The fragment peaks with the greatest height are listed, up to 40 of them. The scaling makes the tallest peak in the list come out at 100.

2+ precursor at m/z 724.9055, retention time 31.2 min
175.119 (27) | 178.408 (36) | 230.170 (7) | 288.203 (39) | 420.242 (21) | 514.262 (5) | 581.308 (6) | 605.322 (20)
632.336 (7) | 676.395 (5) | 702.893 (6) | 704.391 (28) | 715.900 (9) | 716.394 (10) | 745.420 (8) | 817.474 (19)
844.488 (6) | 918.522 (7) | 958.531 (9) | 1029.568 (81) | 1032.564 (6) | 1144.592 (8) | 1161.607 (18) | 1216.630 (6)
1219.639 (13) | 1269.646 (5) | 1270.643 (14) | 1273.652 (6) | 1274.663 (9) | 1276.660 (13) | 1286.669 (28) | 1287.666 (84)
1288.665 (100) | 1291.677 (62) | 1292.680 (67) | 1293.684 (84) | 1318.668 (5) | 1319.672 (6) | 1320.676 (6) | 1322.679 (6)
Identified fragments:
m/z 175.119: y1
m/z 288.203: y2
m/z 632.336: y5
m/z 745.420: y6
m/z 844.488: y7
m/z 958.531: y8
m/z 1029.568: y9
m/z 420.242: b1
m/z 605.322: b3
m/z 704.391: b4
m/z 817.474: b5
m/z 918.522: b6
m/z 1032.564: b7
m/z 1161.607: b8
m/z 514.262: y4-17
m/z 676.395: a4
m/z 715.900: precursor-18^2
m/z 716.394: precursor-17^2
Candidates, best first: {"[TMTpro]-DANVLTNELR": "very high, 99%"}
Mods: a TMTpro tag on the N-terminus | Molecular formula: C55[13C]7H106N16[15N]2O21 | Calculated mass: 1447.7955 Da | Error: +0.6 ppm | Bonds covered: 9 of 9 | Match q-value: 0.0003 | Protein: Proteasome subunit alpha type-4 (PSMA4, P25789) | Protein's organism: Homo sapiens | Measured neutral mass: 1447.796 Da | Peptide ends: one end was not made by the enzyme

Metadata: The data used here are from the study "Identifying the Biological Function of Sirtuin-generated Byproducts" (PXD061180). The analysed material came from Homo sapiens. Sample details: strain: HCT116; material: cell lysate; extract: soluble fraction after 48-58 °C heat gradient; multiplexed treatments: water control, O-acetyl-ADP-ribose, ADP-ribose, nicotinamide, NAD, AMP (1 mM each). Enzyme used for proteolysis: trypsin. For these measurements the instrument was Orbitrap Fusion Lumos and fragmentation was done by HCD.